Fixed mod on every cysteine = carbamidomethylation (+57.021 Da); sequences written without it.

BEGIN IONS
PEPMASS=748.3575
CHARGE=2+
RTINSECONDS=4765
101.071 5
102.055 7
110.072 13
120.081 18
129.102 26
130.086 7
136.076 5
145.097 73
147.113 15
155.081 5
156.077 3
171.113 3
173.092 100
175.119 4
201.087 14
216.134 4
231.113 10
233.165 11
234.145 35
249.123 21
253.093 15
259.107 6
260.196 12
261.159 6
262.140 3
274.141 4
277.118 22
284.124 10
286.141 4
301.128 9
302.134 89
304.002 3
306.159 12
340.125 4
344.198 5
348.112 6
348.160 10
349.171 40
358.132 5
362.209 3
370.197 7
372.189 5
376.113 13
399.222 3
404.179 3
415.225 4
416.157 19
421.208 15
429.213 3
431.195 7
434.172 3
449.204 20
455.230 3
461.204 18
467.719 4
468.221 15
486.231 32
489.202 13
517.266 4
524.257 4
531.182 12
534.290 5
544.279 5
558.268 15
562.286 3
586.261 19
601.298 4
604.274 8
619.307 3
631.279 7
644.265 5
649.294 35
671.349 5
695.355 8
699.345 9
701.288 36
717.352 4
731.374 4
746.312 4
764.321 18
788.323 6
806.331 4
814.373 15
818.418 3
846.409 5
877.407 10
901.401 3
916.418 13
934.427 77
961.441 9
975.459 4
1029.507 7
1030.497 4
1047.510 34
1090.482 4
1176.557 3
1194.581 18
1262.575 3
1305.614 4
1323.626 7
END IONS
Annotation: {"b2+": 173.092, "b3+": 302.134, "y8+": 934.427, "a2+": 145.097, "y3+": 349.171, "y2+": 234.145, "y5+": 649.294, "y9+": 1047.510, "y4+": 486.231, "y1-H2O+": 129.102, "int. EF": 277.118, "int. EF-CO": 249.123, "b4+": 449.204, "int. DYH": 416.157, "y6+": 764.321, "Imm-F": 120.081, "y10+": 1194.581, "y1+": 147.113, "int. HN(deam)": 253.093, "y4-H2O+": 468.221, "a4+": 421.208, "int. AE": 201.087, "Imm-H": 110.072, "y8-H2O+": 916.418, "int. DYHN(deam)": 531.182, "int. FL-CO": 233.165, "y7+": 877.407, "b3-H2O+": 284.124, "int. YH": 301.128, "y5-H2O+": 631.279, "y1-NH3+": 130.086, "Imm-E": 102.055, "y9-H2O+": 1029.507, "b4-H2O+": 431.195, "y11+": 1323.626, "int. FL": 261.159, "int. EF-H2O": 259.107, "Imm-Y": 136.076, "b2-H2O+": 155.081, "a5+": 534.290, "b5-H2O+": 544.279, "a3+": 274.141, "int. GLD": 286.141, "y9++": 524.257, "y11-H2O+": 1305.614, "y8++": 467.719, "y6-H2O+": 746.312, "y2-H2O+": 216.134, "int. HN(deam)S": 340.125, "b6-H2O+": 601.298, "b5+": 562.286, "int. LGLD": 399.222, "b11+": 1262.575, "int. LG": 171.113, "b6+": 619.307}
Candidate sequences: {"TAEFLGLDYHN(deam)SK": "confident"}
Modifications: deamidation on N11 | Calculated mass: 1494.6991 Da | Mass error: +0.9 ppm | Explained intensity: 74% | Cleavages seen: 11 of 12 | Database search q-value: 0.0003 | Organism: Helicobacter cinaedi

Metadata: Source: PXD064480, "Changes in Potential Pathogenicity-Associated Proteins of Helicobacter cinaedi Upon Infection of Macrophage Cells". Source organism: Helicobacter cinaedi CCUG 18818 = ATCC BAA-847. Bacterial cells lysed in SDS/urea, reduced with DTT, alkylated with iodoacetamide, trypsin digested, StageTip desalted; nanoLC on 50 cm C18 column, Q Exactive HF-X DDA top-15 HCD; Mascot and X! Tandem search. The sample: strain: ATCC BAA-847. Digestion enzyme: trypsin.